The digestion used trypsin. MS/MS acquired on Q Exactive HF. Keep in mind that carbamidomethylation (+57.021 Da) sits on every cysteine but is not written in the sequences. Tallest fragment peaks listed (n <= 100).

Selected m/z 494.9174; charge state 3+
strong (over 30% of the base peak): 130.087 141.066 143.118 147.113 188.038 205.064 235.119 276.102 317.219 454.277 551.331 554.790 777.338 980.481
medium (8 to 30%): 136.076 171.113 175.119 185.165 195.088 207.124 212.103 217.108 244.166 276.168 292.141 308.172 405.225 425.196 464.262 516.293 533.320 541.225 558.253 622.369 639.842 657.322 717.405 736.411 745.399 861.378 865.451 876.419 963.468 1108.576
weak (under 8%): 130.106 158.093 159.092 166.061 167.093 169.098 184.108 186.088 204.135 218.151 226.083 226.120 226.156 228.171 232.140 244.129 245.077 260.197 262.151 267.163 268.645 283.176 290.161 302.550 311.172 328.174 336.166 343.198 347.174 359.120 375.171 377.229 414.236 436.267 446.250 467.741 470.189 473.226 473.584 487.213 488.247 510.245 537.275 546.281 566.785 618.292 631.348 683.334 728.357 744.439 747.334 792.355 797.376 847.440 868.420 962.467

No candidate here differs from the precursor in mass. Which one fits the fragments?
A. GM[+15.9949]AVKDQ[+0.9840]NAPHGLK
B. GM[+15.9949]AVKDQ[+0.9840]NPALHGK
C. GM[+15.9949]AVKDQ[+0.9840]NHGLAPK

Candidate A. Matched b and y fragment ions: 19 for A, 16 for B and 15 for C.

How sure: 99%
Annotation:
147.113 y1
260.197 y2
317.219 y3
454.277 y4
551.331 y5
276.168 y5²⁺
622.369 y6
736.411 y7
865.451 y8
980.481 y9
1108.576 y10
554.790 y10²⁺
639.842 y12²⁺
205.064 b2
276.102 b3
375.171 b4
618.292 b6
747.334 b7
861.378 b8
130.087 y1-NH3
436.267 y4-H2O
962.467 y9-H2O
546.281 y10-NH3²⁺
141.066 b2-CH4SO
212.103 b3-CH4SO
311.172 b4-CH4SO
683.334 b7-CH4SO
797.376 b8-CH4SO
868.420 b9-CH4SO
347.174 a4
473.584 parent-CH4SO³⁺
143.118 internal AV-CO
158.093 internal NA-CO
167.093 internal HG-CO
169.098 internal AP
171.113 internal AV
186.088 internal NA
195.088 internal HG
207.124 internal PH-CO
228.171 internal VK
235.119 internal PH
244.129 internal KD
245.077 internal DQ[+0.9840]
292.141 internal PHG
308.172 internal HGL
343.198 internal VKD
359.120 internal DQ[+0.9840]N
405.225 internal PHGL
414.236 internal AVKD
487.213 internal KDQ[+0.9840]N